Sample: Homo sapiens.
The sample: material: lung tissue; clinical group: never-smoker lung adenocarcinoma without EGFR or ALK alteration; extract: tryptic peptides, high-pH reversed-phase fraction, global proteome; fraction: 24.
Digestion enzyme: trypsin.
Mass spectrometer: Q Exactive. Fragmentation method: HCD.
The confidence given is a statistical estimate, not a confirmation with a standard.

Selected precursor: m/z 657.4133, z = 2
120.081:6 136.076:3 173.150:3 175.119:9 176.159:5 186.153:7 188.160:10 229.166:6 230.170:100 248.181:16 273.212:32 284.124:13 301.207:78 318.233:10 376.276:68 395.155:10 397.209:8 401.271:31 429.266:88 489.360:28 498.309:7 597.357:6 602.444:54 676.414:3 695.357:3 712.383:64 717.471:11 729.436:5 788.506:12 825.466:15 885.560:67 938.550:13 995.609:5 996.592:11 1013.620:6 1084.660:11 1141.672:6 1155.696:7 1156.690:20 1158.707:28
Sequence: [TMT6plex]-AQPADILK[TMT6plex]
Reliability: possible, 45%
Also possible: [TMT6plex]-AQAPDILK[TMT6plex] [unlikely, 30%]
These differ by one swap of neighbours.
Neutral mass: 1312.812 Da
Annotation under the best match:
230.170: cleaved tag
273.212: a1
284.124: internal PAD
301.207: b1
376.276: y1
397.209: internal PADI
401.271: a2
429.266: b2
489.360: y2
498.309: y7-H2O++
597.357: b4
602.444: y3
695.357: b5-NH3
712.383: b5
717.471: y4
788.506: y5
825.466: b6
885.560: y6
938.550: b7
995.609: y7-H2O
996.592: y7-NH3
1013.620: y7